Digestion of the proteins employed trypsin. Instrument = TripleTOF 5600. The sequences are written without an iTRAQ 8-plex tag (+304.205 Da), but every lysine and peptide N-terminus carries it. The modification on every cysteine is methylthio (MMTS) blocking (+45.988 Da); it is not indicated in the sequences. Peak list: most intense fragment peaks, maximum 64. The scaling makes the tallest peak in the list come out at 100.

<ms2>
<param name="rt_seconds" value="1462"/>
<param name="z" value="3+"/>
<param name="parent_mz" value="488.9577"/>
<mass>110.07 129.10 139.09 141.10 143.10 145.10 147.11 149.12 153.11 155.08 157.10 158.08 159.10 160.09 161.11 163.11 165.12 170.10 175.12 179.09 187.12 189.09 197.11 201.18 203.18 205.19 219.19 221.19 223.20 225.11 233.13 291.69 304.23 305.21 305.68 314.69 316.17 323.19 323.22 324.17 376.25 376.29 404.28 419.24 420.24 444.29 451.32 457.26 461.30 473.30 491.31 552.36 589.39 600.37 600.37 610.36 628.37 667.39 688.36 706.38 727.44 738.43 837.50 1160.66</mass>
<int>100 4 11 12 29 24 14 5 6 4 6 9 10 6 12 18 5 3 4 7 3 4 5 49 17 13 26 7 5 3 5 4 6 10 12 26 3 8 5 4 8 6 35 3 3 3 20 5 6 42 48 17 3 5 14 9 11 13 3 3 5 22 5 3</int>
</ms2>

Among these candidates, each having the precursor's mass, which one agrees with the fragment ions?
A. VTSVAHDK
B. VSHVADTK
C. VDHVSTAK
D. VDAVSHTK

Which one? B, VSHVADTK.

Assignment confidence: confident
What each peak is:
imm H	110.07
intact tag	305.21
b3-H2O++	305.68
b3++	314.69
a1	376.29
b1	404.28
y1	451.32
b6++	457.26
b2-H2O	473.30
b2	491.31
y2	552.36
a3	600.37
b3-H2O	610.36
b3	628.37
y3	667.39
b4	727.44
y4	738.43
y5	837.50